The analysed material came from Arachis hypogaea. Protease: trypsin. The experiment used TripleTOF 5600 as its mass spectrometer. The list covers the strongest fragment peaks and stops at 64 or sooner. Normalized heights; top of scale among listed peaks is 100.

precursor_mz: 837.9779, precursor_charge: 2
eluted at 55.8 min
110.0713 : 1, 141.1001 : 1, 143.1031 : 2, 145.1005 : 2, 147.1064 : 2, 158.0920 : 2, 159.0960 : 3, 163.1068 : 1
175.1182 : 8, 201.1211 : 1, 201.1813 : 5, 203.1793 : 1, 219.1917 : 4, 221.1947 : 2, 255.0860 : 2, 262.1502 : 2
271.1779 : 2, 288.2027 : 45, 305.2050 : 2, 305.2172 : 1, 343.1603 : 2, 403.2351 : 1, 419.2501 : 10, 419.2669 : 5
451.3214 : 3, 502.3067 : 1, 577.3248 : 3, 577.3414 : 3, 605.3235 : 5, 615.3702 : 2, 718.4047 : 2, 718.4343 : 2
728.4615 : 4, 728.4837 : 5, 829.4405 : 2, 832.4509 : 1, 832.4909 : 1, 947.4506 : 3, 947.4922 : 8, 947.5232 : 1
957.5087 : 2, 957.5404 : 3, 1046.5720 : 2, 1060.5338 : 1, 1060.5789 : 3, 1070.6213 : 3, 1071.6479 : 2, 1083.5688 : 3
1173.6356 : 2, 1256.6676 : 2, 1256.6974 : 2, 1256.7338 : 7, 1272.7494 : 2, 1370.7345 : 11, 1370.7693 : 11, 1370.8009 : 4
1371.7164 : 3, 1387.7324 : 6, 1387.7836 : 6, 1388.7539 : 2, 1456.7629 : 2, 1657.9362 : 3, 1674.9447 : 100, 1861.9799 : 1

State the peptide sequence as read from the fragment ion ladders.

Neutral mass 1673.941 Da (precursor m/z 837.9779, 2+).

The y ladder begins at 19.018 (water plus a proton) and is read from the C-terminus:
y1 175.1182: +156.1004 = R
y2 288.2027: +113.0845 = L/I
y3 403.2351: +115.0324 = D
y4 502.3067: +99.0716 = V
y6 728.4615: +226.1548 = a gap consistent with L/I + L/I
y8 957.5404: +229.0789 = a gap that fits D + N (order open)
y9 1070.6213: +113.0809 = L/I
y10 1256.6974: +186.0761 = W
MH+ exceeds the last y ion by 418.25, corresponding to N with the terminal +304.21

For the b series, read from the N-terminus and start from a proton (1.007):
b1 419.2501: +418.2428 = N with the terminal +304.21
b2 605.3235: +186.0734 = W
b3 718.4047: +113.0812 = L/I
b4 832.4509: +114.0462 = N
b5 947.4922: +115.0413 = D
b6 1060.5789: +113.0867 = L/I
b8 1272.7494: +212.1705 = a gap that fits L/I + V (order open)
The whole peptide (MH+ - H2O) lies 384.19 above the last b ion, matching an open gap

Given the precursor mass, the b ion at 1060.5789 and the y ion at 502.3067 break bonds that are 113.07 apart: L/I

The matched peptide is [+304.2054]-NWLNDIIVDLR, calculated mass 1673.941 Da. The ladders do not distinguish L from I.

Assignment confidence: 99%
Peaks accounted for:
1674.9447	precursor
288.2027	y2
1370.7345	b9-NH3
419.2501	b1
947.4922	b5
175.1182	y1
1387.7324	b9
605.3235	b2
728.4615	y6
957.5404	y8
1060.5789	b6
577.3414	a2
1070.6213	y9
343.1603	LND internal
718.4047	b3
1272.7494	b8
1256.6974	y10
1173.6356	b7
271.1779	y2-NH3
615.3702	y5
158.0920	y1-NH3
403.2351	y3
502.3067	y4
832.4509	b4